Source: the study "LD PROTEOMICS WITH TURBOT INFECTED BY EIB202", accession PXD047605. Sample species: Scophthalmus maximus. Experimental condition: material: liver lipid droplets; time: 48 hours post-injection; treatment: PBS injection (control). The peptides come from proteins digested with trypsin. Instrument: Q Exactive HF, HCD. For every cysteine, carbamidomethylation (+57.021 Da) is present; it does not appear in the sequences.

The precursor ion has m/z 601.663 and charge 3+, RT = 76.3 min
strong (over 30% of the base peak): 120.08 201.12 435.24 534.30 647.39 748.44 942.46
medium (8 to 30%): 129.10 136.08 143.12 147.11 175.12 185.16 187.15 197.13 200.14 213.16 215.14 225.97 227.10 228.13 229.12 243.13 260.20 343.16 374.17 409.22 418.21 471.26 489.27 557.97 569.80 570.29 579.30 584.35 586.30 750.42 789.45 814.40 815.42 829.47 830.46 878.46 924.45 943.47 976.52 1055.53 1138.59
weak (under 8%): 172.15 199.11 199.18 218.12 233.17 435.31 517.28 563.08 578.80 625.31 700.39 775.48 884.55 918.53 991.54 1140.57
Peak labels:
175.12 y1
435.24 y3
218.12 y3 2+
534.30 y4
647.39 y5
748.44 y6
918.53 y8
471.26 b4
584.35 b5
814.40 b7
942.46 b9
1055.53 b10
418.21 y3-NH3
517.28 y4-NH3
878.46 b9-CH4SO
924.45 b9-H2O
1138.59 b11-H2O
185.16 internal LV-CO
187.15 internal LT-CO
197.13 internal VP
201.12 internal LD-CO
213.16 internal LV
215.14 internal LT
229.12 internal LD
136.08 Imm-Y
Proposed peptides:
* LPM[+15.9949]LLDDAGLTLVPYR [very high, 99%]
Theoretical neutral mass: 1801.9648 Da | Intensity explained: 56% | Cleavages seen: 10 of 15 | Precursor neutral mass: 1801.967 Da